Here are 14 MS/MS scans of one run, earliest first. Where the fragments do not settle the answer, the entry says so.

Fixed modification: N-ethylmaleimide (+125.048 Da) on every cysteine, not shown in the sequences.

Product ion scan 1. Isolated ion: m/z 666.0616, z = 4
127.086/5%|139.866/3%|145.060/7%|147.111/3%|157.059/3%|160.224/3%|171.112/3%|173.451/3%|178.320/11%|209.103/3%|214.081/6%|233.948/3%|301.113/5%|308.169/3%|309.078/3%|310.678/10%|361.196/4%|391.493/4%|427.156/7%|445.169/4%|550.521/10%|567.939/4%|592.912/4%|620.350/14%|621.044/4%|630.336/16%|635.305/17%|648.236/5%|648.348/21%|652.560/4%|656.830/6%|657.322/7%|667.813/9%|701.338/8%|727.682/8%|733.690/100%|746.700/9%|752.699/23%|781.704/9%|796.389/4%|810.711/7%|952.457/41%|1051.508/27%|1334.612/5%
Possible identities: {"SGSSSGPPTPSQEKPEEEETPGYRK": "highly likely, 90%"}
Molecular formula: C111H173N31O45; Residues the ladder does not order: S1-G2, P8-T9, P10-Q12, E13-K14, P15-T20, P21-R24
Fragment annotation:
m/z 147.111: y1
m/z 620.350: y5
m/z 310.678: y5²⁺
m/z 1334.612: y11
m/z 667.813: y11²⁺
m/z 796.389: y13²⁺
m/z 952.457: y16²⁺
m/z 635.305: y16³⁺
m/z 1051.508: y18²⁺
m/z 701.338: y18³⁺
m/z 733.690: y19³⁺
m/z 752.699: y20³⁺
m/z 781.704: y21³⁺
m/z 810.711: y22³⁺
m/z 145.060: b2
m/z 214.081: b3-H2O
m/z 301.113: b4-H2O
m/z 445.169: b6-H2O

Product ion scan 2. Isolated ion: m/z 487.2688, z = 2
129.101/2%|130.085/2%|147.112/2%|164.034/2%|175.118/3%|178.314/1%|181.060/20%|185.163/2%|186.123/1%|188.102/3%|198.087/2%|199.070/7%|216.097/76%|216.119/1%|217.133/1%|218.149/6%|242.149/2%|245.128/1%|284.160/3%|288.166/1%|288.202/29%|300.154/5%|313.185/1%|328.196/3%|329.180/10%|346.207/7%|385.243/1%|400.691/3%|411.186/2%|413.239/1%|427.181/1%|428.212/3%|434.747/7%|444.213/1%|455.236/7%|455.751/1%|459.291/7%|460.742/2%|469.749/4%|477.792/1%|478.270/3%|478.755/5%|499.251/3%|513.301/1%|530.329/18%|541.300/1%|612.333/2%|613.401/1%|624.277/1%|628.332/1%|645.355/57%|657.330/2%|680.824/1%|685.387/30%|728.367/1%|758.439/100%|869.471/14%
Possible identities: {"SQIDALQAK": "almost certain, 99%"}
Molecular formula: C41H72N12O15; Residues the ladder does not order: S1-Q2
Fragment annotation:
m/z 147.112: y1
m/z 218.149: y2
m/z 346.207: y3
m/z 459.291: y4
m/z 530.329: y5
m/z 645.355: y6
m/z 758.439: y7
m/z 216.097: b2
m/z 329.180: b3
m/z 628.332: b6
m/z 129.101: y1-H2O
m/z 130.085: y1-NH3
m/z 328.196: y3-H2O
m/z 513.301: y5-NH3
m/z 869.471: y8-NH3
m/z 434.747: y8-H2O²⁺
m/z 198.087: b2-H2O
m/z 199.070: b2-NH3
m/z 427.181: b4-NH3
m/z 188.102: a2
m/z 478.755: precursor-NH3²⁺
m/z 242.149: internal QI
m/z 300.154: internal IDA
m/z 313.185: internal ALQ
m/z 413.239: internal IDAL
m/z 428.212: internal QIDA

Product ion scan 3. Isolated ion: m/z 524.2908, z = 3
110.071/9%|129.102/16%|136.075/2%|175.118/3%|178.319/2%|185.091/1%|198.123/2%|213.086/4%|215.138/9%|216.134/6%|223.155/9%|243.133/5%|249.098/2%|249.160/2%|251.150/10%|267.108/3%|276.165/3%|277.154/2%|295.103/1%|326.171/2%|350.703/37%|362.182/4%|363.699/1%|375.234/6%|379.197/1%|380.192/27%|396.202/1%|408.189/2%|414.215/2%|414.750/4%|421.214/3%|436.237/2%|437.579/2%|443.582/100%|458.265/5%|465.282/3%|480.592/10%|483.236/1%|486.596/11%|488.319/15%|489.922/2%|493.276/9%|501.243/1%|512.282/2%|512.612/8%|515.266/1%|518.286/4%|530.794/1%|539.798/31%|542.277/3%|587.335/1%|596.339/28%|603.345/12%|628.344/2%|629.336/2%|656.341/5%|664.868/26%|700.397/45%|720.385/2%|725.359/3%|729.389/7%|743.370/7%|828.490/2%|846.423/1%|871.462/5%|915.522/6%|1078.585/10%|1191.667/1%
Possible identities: {"LEHIYSKPDLVTR": "almost certain, 99%"}
Molecular formula: C71H115N19O21; Residues the ladder does not order: none
Fragment annotation:
m/z 175.118: y1
m/z 276.165: y2
m/z 375.234: y3
m/z 488.319: y4
m/z 603.345: y5
m/z 700.397: y6
m/z 350.703: y6²⁺
m/z 828.490: y7
m/z 414.750: y7²⁺
m/z 915.522: y8
m/z 458.265: y8²⁺
m/z 1078.585: y9
m/z 539.798: y9²⁺
m/z 1191.667: y10
m/z 596.339: y10²⁺
m/z 664.868: y11²⁺
m/z 443.582: y11³⁺
m/z 729.389: y12²⁺
m/z 486.596: y12³⁺
m/z 243.133: b2
m/z 380.192: b3
m/z 493.276: b4
m/z 656.341: b5
m/z 743.370: b6
m/z 871.462: b7
m/z 436.237: b7²⁺
m/z 542.277: b9²⁺
m/z 530.794: y9-H2O²⁺
m/z 587.335: y10-H2O²⁺
m/z 720.385: y12-H2O²⁺
m/z 362.182: b3-H2O
m/z 725.359: b6-H2O
m/z 215.138: a2
m/z 465.282: a4
m/z 628.344: a5
m/z 518.286: precursor-H2O³⁺
m/z 185.091: internal PD-CO
m/z 198.123: internal SK-H2O
m/z 213.086: internal PD
m/z 216.134: internal SK
m/z 223.155: internal HI-CO
m/z 249.098: internal EH-H2O
m/z 249.160: internal IY-CO
m/z 251.150: internal HI
m/z 267.108: internal EH
m/z 277.154: internal IY
m/z 326.171: internal PDL
m/z 379.197: internal YSK
m/z 414.215: internal HIY
m/z 501.243: internal HIYS
m/z 110.071: imm. H
m/z 136.075: imm. Y

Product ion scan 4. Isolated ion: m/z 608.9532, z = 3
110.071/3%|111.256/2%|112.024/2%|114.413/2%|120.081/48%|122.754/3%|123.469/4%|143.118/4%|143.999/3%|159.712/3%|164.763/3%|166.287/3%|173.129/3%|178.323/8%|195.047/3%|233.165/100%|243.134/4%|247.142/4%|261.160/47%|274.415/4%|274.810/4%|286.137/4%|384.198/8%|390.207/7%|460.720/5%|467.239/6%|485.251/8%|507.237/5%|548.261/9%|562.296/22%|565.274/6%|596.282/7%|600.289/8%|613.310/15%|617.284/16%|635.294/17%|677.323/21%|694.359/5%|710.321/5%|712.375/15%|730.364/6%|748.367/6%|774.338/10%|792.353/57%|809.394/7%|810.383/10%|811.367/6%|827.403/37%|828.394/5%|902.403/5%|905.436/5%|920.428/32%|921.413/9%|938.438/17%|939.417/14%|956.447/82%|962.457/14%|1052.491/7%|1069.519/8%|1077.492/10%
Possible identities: {"AGHGGPASLDGLDDGTAASR": "highly likely, 90%"}
Molecular formula: C73H117N25O30; Residues the ladder does not order: A1-A7, G15-R20
Fragment annotation:
m/z 562.296: y6
m/z 677.323: y7
m/z 792.353: y8
m/z 905.436: y9
m/z 962.457: y10
m/z 1077.492: y11
m/z 548.261: b7
m/z 635.294: b8
m/z 748.367: b9
m/z 920.428: b11
m/z 460.720: b11²⁺
m/z 774.338: y8-H2O
m/z 617.284: b8-H2O
m/z 730.364: b9-H2O
m/z 110.071: imm. H

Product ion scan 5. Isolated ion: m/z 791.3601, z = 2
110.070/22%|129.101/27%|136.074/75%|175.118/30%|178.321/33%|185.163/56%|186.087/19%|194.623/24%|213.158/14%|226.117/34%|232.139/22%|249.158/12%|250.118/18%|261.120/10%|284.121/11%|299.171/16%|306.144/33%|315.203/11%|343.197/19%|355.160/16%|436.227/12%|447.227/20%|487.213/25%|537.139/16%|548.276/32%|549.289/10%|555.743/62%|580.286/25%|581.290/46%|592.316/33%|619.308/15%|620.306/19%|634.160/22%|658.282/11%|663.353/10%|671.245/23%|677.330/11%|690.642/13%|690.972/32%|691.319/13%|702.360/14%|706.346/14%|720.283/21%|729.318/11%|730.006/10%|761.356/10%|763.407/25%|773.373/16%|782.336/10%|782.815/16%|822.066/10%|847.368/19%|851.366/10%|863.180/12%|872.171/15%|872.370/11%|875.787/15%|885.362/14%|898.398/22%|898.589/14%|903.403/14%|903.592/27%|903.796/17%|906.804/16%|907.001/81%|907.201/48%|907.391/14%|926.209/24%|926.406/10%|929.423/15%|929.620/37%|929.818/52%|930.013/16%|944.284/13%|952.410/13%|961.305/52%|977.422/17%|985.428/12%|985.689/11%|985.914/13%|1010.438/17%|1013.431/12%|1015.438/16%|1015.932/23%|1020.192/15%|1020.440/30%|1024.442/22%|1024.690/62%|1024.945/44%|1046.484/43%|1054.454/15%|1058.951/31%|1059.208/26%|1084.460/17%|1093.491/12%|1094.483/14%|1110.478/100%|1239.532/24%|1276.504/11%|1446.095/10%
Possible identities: {"ATAVEPQGM[+15.9949]NMFNR": "about even, 50%", "ATAVEPQGMNM[+15.9949]FNR": "about even, 40%"}
Same sequence; the site is what is uncertain.
Fragment annotation, assuming the first:
m/z 175.118: y1
m/z 436.227: y3
m/z 885.362: y7
m/z 1013.431: y8
m/z 1110.478: y9
m/z 555.743: y9²⁺
m/z 1239.532: y10
m/z 343.197: b4
m/z 1015.438: b10
m/z 1046.484: y9-CH4SO
m/z 226.117: b3-H2O
m/z 315.203: a4

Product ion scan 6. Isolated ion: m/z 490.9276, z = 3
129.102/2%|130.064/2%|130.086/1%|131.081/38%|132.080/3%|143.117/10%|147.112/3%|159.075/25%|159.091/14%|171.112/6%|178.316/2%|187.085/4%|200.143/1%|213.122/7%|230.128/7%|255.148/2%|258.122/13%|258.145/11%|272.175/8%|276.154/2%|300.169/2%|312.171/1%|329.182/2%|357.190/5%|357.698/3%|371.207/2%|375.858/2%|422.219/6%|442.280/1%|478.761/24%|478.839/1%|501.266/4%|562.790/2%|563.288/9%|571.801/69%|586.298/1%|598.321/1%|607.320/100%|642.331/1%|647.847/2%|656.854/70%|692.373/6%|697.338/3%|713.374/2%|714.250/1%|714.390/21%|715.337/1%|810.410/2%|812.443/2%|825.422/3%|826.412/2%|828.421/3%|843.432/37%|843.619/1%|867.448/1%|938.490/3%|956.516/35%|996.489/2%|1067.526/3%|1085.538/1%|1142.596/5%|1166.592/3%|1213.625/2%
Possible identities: {"SAVAWLEGRPQEK": "almost certain, 99%"}
Molecular formula: C65H103N19O20; Residues the ladder does not order: G8-R9, P10-Q11
Fragment annotation:
m/z 147.112: y1
m/z 276.154: y2
m/z 501.266: y4
m/z 714.390: y6
m/z 357.698: y6²⁺
m/z 843.432: y7
m/z 422.219: y7²⁺
m/z 956.516: y8
m/z 478.761: y8²⁺
m/z 1142.596: y9
m/z 571.801: y9²⁺
m/z 1213.625: y10
m/z 607.320: y10²⁺
m/z 656.854: y11²⁺
m/z 692.373: y12²⁺
m/z 159.075: b2
m/z 258.145: b3
m/z 329.182: b4
m/z 129.102: y1-H2O
m/z 130.086: y1-NH3
m/z 825.422: y7-H2O
m/z 826.412: y7-NH3
m/z 563.288: y9-NH3²⁺
m/z 647.847: y11-H2O²⁺
m/z 131.081: a2
m/z 143.117: internal AV-CO
m/z 171.112: internal AV
m/z 230.128: internal AW-CO
m/z 258.122: internal AW
m/z 272.175: internal WL-CO
m/z 300.169: internal WL
m/z 357.190: internal VAW
m/z 371.207: internal AWL
m/z 159.091: imm. W

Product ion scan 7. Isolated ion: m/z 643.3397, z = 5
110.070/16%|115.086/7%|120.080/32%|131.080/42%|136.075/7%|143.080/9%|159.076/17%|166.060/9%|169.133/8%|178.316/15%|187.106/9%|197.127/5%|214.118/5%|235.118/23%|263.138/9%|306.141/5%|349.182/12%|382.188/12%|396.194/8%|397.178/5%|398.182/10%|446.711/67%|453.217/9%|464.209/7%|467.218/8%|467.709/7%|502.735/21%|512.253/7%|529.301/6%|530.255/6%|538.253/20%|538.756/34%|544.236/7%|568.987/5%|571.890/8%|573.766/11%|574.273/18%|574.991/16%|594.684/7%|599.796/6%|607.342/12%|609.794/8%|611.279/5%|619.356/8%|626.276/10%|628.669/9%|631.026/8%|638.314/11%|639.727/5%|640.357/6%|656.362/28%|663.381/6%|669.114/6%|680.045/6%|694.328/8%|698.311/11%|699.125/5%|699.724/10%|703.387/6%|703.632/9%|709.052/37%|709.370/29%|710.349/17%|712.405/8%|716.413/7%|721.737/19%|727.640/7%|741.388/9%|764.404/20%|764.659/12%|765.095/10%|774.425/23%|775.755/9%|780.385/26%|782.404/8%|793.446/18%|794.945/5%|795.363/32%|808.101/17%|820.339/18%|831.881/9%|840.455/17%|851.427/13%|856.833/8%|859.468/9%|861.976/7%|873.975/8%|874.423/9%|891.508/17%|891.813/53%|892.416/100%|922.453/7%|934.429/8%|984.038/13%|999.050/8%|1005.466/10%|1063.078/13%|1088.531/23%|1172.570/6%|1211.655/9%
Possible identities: {"SAFPHPGPPPLGAGRPPLHLQPVPPSFDSSR": "almost certain, 99%"}
Molecular formula: C148H222N42O39; Residues the ladder does not order: S1-A2, P4-H5, P10-L18, P22-V23, S29-R31
Fragment annotation:
m/z 349.182: y3
m/z 464.209: y4
m/z 611.279: y5
m/z 698.311: y6
m/z 795.363: y7
m/z 398.182: y7²⁺
m/z 892.416: y8
m/z 446.711: y8²⁺
m/z 1088.531: y10
m/z 775.755: y22³⁺
m/z 1211.655: y23²⁺
m/z 808.101: y23³⁺
m/z 840.455: y24³⁺
m/z 859.468: y25³⁺
m/z 891.813: y26³⁺
m/z 159.076: b2
m/z 306.141: b3
m/z 694.328: b7
m/z 396.194: b8²⁺
m/z 873.975: b18²⁺
m/z 628.669: b19³⁺
m/z 999.050: b20²⁺
m/z 1063.078: b21²⁺
m/z 709.052: b21³⁺
m/z 774.425: b23³⁺
m/z 599.796: y11-H2O²⁺
m/z 131.080: a2
m/z 639.727: precursor-H2O⁵⁺
m/z 169.133: internal PV-CO
m/z 197.127: internal PV
m/z 235.118: internal PH
m/z 382.188: internal FPH
m/z 544.236: internal PPSFD
m/z 110.070: imm. H
m/z 120.080: imm. F

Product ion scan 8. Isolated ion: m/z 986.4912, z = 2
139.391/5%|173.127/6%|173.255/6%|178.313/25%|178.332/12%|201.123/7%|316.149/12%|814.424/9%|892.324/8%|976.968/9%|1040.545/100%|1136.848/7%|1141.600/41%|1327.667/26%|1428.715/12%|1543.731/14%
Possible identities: {"SIDLDTWTPEQVANVQR": "highly likely, 90%"}
Molecular formula: C85H134N24O30; Residues the ladder does not order: S1-I2, P9-R17
Fragment annotation:
m/z 1040.545: y9
m/z 1141.600: y10
m/z 1327.667: y11
m/z 1428.715: y12
m/z 1543.731: y13
m/z 201.123: b2
m/z 316.149: b3
m/z 173.127: a2

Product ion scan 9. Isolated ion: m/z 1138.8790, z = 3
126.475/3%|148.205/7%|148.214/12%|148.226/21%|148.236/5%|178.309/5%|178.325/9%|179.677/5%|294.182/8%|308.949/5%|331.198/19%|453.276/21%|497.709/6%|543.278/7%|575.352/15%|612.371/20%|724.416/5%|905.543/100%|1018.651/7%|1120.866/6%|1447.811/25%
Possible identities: {"QGSSNNLNSEAATDSDASFAPSSSAIPPVPALPSK": "about even, 60%"}
Fragment annotation:
m/z 331.198: y3
m/z 612.371: y6
m/z 905.543: y9
m/z 453.276: y9²⁺
m/z 1447.811: y15
m/z 724.416: y15²⁺
m/z 294.182: internal PPV
m/z 543.278: internal PSSSAI
m/z 575.352: internal PPVPAL

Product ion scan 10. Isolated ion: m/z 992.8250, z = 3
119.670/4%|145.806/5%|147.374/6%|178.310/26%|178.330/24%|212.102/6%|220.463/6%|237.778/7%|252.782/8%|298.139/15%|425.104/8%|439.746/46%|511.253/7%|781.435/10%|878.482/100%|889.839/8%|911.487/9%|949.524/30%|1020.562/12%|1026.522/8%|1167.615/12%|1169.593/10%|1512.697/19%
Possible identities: {"RELEQLAADWDANPAEFAAPPAAAAPQR": "highly likely, 90%"}
Molecular formula: C131H198N38O42; Residues the ladder does not order: R1-A8, W10-N13, P14-E16, P21-R28
Fragment annotation:
m/z 781.435: y8
m/z 878.482: y9
m/z 439.746: y9²⁺
m/z 949.524: y10
m/z 1020.562: y11
m/z 1167.615: y12
m/z 911.487: b8
m/z 1026.522: b9
m/z 1512.697: b13
m/z 511.253: b4-NH3
m/z 212.102: internal NP
m/z 298.139: internal PAE

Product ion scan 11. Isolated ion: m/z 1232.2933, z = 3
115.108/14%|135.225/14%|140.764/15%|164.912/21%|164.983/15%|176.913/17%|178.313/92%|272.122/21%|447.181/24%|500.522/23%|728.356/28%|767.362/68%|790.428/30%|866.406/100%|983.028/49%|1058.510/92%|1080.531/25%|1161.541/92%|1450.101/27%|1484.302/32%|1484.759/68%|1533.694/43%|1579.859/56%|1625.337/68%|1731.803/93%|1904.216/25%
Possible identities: {"SSSNAPLAPLRQPLFPSSLPTPSSTPSSTSPSNGATR": "about even, 60%"}
Fragment annotation:
m/z 1161.541: y12
m/z 1533.694: y16
m/z 767.362: y16²⁺
m/z 1731.803: y18
m/z 866.406: y18²⁺
m/z 1058.510: y22²⁺
m/z 447.181: b5
m/z 728.356: b8
m/z 1579.859: b15
m/z 790.428: b15²⁺
m/z 272.122: internal PSS

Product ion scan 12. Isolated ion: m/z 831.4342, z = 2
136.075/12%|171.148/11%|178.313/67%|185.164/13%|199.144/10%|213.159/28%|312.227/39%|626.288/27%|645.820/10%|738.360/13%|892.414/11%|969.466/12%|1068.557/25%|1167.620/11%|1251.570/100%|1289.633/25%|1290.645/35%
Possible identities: {"VLVVPFDVDSEESVK": "highly likely, 90%"}
Molecular formula: C75H120N16O26; Residues the ladder does not order: V1-L2, P5-D7, V8-K15
Fragment annotation:
m/z 892.414: y8
m/z 1251.570: y11
m/z 626.288: y11²⁺
m/z 213.159: b2
m/z 312.227: b3
m/z 185.164: a2
m/z 171.148: internal VV-CO
m/z 199.144: internal VV

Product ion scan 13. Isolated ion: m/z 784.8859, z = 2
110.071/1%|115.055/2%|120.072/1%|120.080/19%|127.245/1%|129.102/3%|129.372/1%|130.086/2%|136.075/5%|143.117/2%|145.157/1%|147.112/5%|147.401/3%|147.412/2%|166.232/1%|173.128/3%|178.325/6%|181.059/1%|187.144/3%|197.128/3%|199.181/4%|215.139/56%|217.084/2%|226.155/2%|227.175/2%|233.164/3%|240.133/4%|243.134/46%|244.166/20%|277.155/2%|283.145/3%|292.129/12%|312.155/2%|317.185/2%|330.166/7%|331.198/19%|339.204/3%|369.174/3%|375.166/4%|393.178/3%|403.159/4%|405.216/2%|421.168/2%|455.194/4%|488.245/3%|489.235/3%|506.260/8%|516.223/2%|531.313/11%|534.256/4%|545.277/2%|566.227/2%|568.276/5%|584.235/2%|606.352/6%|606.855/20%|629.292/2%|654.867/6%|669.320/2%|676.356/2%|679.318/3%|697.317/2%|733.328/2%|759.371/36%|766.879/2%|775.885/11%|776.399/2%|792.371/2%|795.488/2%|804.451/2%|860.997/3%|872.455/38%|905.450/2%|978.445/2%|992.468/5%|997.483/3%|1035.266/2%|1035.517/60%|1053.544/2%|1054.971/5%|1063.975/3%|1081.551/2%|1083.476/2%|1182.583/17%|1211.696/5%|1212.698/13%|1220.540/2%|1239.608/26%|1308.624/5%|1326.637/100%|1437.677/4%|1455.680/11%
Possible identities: {"LESGFYICSLSPK": "almost certain, 99%"}
Molecular formula: C72H109N15O22S; Residues the ladder does not order: S9-L10
Fragment annotation:
m/z 147.112: y1
m/z 244.166: y2
m/z 331.198: y3
m/z 531.313: y5
m/z 759.371: y6
m/z 872.455: y7
m/z 1035.517: y8
m/z 1182.583: y9
m/z 1239.608: y10
m/z 1326.637: y11
m/z 1455.680: y12
m/z 243.134: b2
m/z 330.166: b3
m/z 534.256: b5
m/z 697.317: b6
m/z 129.102: y1-H2O
m/z 130.086: y1-NH3
m/z 226.155: y2-H2O
m/z 1308.624: y11-H2O
m/z 1437.677: y12-H2O
m/z 312.155: b3-H2O
m/z 369.174: b4-H2O
m/z 215.139: a2
m/z 506.260: a5
m/z 669.320: a6
m/z 775.885: precursor-H2O²⁺
m/z 217.084: internal ES
m/z 277.155: internal YI
m/z 292.129: internal SGF
m/z 421.168: internal ESGF
m/z 455.194: internal SGFY
m/z 120.080: imm. F
m/z 136.075: imm. Y

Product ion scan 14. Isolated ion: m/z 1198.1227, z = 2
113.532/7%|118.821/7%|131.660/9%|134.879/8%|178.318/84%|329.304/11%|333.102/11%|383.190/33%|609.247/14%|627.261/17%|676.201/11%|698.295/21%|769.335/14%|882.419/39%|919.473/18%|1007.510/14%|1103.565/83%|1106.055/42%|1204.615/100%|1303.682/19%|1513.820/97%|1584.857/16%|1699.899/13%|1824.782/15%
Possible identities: {"ALPAVDEDAPLVTPSPQSFDVVK": "highly likely, 90%"}
Molecular formula: C108H171N25O36; Residues the ladder does not order: A1-L2, P3-E7, P10-L11, P14-S15, P16-K23
Fragment annotation:
m/z 919.473: y8
m/z 1103.565: y10
m/z 1204.615: y11
m/z 1303.682: y12
m/z 1513.820: y14
m/z 1584.857: y15
m/z 1699.899: y16
m/z 1106.055: y21²⁺
m/z 882.419: b9
m/z 383.190: internal PAVD
m/z 627.261: internal PAVDED

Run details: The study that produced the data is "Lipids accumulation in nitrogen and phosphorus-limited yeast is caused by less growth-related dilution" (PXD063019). Species in the dataset: Yarrowia lipolytica and Rhodotorula toruloides. The digesting enzyme was trypsin. Peptides were fragmented with HCD.